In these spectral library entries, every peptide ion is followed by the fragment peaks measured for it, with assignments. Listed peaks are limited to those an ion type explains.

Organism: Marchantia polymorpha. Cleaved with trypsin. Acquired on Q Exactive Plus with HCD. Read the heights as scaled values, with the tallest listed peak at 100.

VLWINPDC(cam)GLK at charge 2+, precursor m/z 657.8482
1102.533 ... 38 (y9)
916.454 ... 49 (y8)
803.369 ... 81 (y7)
786.344 ... 7 (y7-NH3)
785.359 ... 4 (y7-H2O)
689.327 ... 70 (y6)
671.320 ... 2 (y6-H2O)
592.274 ... 6 (y5)
551.768 ... 3 (y9++)
543.261 ... 14 (y9-NH3++)
512.318 ... 3 (b4)
484.324 ... 2 (a4)
477.249 ... 19 (y4)
414.212 ... 7 (int(WIN))
399.238 ... 21 (b3)
331.143 ... 2 (int(C(cam)GL))
317.217 ... 3 (y3)
300.170 ... 25 (int(LW))
272.175 ... 40 (int(LW-CO))
228.134 ... 2 (int(IN))
213.159 ... 25 (b2)
185.164 ... 48 (a2)
159.091 ... 100 (imm. W)
147.113 ... 3 (y1)
Conf.: very strong, 99%

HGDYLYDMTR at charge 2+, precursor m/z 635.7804
1133.488 ... 54 (y9)
1076.469 ... 29 (y8)
961.441 ... 25 (y7)
798.373 ... 14 (y6)
685.293 ... 9 (y5)
626.775 ... 13 (parent-H2O++)
407.205 ... 26 (y3)
310.113 ... 15 (b3)
195.087 ... 39 (b2)
175.118 ... 35 (y1)
158.092 ... 9 (y1-NH3)
136.075 ... 48 (imm. Y)
112.087 ... 8 (imm. R-NH3)
110.071 ... 100 (imm. H)
Conf.: very strong, 99%